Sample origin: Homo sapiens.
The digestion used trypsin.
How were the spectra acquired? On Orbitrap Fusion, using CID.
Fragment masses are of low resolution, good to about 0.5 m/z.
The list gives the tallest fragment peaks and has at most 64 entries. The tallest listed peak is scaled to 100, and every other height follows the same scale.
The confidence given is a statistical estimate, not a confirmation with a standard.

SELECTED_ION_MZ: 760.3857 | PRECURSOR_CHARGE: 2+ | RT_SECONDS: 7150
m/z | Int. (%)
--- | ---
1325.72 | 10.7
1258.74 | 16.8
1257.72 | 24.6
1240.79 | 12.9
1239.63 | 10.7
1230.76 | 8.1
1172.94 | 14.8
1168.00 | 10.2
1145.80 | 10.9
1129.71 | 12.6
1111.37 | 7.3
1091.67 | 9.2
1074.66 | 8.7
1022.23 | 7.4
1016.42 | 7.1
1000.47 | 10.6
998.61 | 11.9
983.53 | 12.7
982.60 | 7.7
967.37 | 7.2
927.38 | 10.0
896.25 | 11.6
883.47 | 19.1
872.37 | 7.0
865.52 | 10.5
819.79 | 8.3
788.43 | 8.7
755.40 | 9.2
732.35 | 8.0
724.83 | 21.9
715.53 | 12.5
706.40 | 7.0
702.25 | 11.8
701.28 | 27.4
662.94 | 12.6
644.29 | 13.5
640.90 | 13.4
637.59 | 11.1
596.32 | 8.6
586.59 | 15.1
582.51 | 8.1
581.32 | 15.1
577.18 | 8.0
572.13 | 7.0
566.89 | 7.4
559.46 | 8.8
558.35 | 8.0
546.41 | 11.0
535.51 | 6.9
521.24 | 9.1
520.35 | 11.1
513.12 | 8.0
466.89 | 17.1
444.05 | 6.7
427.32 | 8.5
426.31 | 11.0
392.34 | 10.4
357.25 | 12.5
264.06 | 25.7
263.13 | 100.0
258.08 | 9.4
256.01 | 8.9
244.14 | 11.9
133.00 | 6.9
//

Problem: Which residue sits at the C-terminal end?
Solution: Residue: phenylalanine (F).

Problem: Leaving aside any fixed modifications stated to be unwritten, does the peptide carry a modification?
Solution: No, none.

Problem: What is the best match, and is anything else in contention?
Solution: SVAEGLSGSLVQEPF
Confidence: 99%

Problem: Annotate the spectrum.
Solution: 258.08 b(3), 263.13 y(2), 392.34 y(3), 426.31 b(5)-H2O, 444.05 b(5), 520.35 y(4), 644.29 b(7), 701.28 b(8), 702.25 b(8) 13C, 732.35 y(6), 788.43 b(9), 883.47 b(10)-H2O, 982.60 b(11)-H2O, 1000.47 b(11), 1111.37 b(12)-NH3, 1239.63 b(13)-H2O, 1257.72 b(13), 1258.74 b(13) 13C

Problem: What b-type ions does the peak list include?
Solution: b3, b5, b7, b8, b9, b11 and b13.

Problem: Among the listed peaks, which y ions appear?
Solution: y2, y3, y4 and y6.

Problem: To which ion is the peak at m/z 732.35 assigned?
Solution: The ion observed at m/z 732.35 is y(6). It represents the last 6 residues (LVQEPF), charge 1+.

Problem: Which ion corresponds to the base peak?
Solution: The ion at m/z 263.13 is y(2), corresponding to the last 2 residues (PF), charge 1+.